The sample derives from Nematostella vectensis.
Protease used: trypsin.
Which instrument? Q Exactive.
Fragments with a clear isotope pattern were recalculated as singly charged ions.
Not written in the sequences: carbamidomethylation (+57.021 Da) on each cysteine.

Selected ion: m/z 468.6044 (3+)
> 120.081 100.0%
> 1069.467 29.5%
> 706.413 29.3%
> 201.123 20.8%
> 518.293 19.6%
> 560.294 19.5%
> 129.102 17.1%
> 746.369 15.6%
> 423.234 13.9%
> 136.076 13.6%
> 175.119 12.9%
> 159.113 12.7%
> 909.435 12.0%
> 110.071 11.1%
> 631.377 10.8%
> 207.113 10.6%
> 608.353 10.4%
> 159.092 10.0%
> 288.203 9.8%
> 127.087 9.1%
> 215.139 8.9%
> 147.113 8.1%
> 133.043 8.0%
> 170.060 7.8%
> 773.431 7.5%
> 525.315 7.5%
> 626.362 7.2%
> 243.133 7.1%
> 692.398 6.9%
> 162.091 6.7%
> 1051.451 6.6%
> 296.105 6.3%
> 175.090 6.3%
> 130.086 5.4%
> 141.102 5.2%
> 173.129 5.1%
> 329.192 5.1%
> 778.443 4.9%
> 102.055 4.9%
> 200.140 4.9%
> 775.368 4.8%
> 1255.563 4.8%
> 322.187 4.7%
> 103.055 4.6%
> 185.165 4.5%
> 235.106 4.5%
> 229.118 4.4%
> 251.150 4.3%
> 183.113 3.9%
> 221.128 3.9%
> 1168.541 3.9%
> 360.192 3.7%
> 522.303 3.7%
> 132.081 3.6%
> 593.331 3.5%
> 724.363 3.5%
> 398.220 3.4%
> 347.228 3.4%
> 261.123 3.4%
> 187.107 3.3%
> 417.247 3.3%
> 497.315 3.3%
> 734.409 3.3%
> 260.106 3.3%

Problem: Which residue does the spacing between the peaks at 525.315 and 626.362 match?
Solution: The match is threonine (T): gap 101.047, residue mass 101.048.

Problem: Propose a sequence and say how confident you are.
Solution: TRAPVTFLTELR
Match probability: 99%

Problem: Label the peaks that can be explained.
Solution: 102.06 [imm. E] | 120.08 [imm. F] | 175.12 [y1] | 288.20 [y2] | 329.19 [b3] | 417.25 [y3] | 518.29 [y4] | 525.32 [b5] | 608.35 [b6-H2O] | 626.36 [b6] | 631.38 [y5] | 773.43 [b7] | 778.44 [y6]

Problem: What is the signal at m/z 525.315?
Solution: The signal at m/z 525.315 is annotated b5: the first 5 residues (TRAPV), charge 1+.

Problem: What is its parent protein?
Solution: CCR4-NOT transcription complex subunit 1 (NEMVEDRAFT_v1g90783, A7RRG5), residues 2171 to 2182.

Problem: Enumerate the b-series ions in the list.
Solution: b3, b5, b6 and b7.

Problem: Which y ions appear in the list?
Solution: y1, y2, y3, y4, y5 and y6.